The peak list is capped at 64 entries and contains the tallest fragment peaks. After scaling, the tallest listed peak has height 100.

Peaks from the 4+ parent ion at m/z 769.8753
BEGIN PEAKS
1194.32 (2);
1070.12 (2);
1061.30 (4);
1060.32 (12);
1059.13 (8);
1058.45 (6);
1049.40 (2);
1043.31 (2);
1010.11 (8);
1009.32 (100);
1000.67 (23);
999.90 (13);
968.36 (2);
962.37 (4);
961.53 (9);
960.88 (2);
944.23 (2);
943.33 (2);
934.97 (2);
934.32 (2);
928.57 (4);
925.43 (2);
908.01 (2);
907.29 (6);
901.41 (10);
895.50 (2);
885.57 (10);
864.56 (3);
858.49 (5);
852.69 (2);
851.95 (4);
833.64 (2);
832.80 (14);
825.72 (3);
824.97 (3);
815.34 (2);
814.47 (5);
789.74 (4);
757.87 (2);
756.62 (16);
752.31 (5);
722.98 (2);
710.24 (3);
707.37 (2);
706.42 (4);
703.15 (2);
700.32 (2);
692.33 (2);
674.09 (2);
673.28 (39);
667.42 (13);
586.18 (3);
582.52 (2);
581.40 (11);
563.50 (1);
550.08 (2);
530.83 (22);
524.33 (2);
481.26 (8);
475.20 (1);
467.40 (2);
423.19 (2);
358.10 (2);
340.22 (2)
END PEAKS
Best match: (ac)-ESVEVNNFVPEYLTFDAEKLEGTFTR (0.85)
Formula: C139H206N32O47 | Calculated monoisotopic mass: 3075.4713 Da | Share of listed intensity explained: 53% | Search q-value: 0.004 | Organism: Bacillus subtilis | Observed mass: 3075.472 Da | Residues the ladder does not order: E1-V5, N7-F8, P10-T14, F15-L20, F24-R26
Peak identities: 423.19: y3 | 524.33: y4 | 581.40: y5 | 710.24: y6 | 1009.32: y17(2+) | 673.28: y17(3+) | 586.18: b5 | 700.32: b6 | 961.53: b8 | 530.83: b9(2+) | 832.80: b14(2+) | 901.41: y23-18(3+) | 667.42: y17-18(3+) or y17-17(3+) | 582.52: y5 isotope | 962.37: b8 isotope

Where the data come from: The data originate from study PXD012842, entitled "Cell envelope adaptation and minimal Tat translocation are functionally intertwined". Sample species: Bacillus subtilis subsp. subtilis. Protease for the digest: trypsin. Setup: LTQ Orbitrap, CID. Low-resolution MS/MS; allow 0.5 m/z on fragment masses.